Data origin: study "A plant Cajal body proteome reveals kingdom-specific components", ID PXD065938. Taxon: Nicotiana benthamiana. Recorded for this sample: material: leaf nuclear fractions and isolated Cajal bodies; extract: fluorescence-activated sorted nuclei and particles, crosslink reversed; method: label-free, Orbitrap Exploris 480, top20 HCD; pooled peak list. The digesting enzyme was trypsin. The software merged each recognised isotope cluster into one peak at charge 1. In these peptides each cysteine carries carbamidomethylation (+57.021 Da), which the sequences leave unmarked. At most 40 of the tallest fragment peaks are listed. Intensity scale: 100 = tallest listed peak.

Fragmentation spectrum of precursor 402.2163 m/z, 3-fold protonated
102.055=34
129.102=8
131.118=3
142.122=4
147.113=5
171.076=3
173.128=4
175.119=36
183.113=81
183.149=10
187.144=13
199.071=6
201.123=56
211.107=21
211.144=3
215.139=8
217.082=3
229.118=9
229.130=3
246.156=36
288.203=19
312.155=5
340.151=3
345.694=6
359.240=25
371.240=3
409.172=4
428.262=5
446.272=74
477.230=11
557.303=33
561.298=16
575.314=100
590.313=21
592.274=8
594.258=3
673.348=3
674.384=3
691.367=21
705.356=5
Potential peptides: {"RTLGEDSSIAR": "85%", "another sequence or form": "15%"}
PTMs: none
Precursor mass error: +5.2 ppm
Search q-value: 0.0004
Measured neutral mass: 1203.627 Da
Order not fixed by the main ion series: R1-L3, D6-S7
Annotated peaks: 175.119 = y1 +R; 246.156 = y2 +A; 359.240 = y3 +I; 446.272 = y4 +S; 371.240 = b3 +RTL; 428.262 = b4 +G; 557.303 = b5 +E; 229.130 = y2-NH3; 102.055 = immonium E